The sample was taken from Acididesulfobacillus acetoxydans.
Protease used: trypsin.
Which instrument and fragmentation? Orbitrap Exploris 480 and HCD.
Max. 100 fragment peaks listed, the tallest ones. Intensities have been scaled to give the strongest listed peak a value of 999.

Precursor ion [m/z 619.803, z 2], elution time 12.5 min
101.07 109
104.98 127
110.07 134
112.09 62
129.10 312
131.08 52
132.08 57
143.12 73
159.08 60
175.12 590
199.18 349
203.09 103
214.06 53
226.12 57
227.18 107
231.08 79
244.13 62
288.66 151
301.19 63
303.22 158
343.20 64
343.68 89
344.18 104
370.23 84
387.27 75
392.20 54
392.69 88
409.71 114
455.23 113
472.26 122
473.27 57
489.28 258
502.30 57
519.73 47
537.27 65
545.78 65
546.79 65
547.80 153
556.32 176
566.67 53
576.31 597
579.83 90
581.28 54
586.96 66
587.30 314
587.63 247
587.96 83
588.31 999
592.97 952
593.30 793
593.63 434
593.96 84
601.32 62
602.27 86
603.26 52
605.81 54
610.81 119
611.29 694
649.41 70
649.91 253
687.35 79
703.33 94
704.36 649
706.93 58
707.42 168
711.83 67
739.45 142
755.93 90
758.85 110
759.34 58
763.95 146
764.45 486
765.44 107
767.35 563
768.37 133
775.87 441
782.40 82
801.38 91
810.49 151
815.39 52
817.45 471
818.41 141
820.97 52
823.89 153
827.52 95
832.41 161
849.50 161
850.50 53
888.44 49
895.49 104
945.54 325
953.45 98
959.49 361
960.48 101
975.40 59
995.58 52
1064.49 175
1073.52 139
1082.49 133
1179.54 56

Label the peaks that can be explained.
112.09 is immonium R-NH3, 175.12 is y1+, 455.23 is y4-NH3+, 472.26 is y4+, 601.32 is y5-H2O+, 602.27 is b6-H2O+, 603.26 is b6-NH3+, 610.81 is parent-H2O++, 611.29 is parent-NH3++, 767.35 is b7+, 782.40 is y6+, 953.45 is y9+, 1064.49 is b10+, 1082.49 is y10+

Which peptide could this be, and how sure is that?
REGGGYFPAER
Match confidence: 0.99
Another precursor seems to contribute: M(+15.99)M(+15.99)KISDDVLR [z=2] - 387.27 is y3+, 502.30 is y4+, 704.36 is y6+, 817.45 is y7+, 945.54 is y8+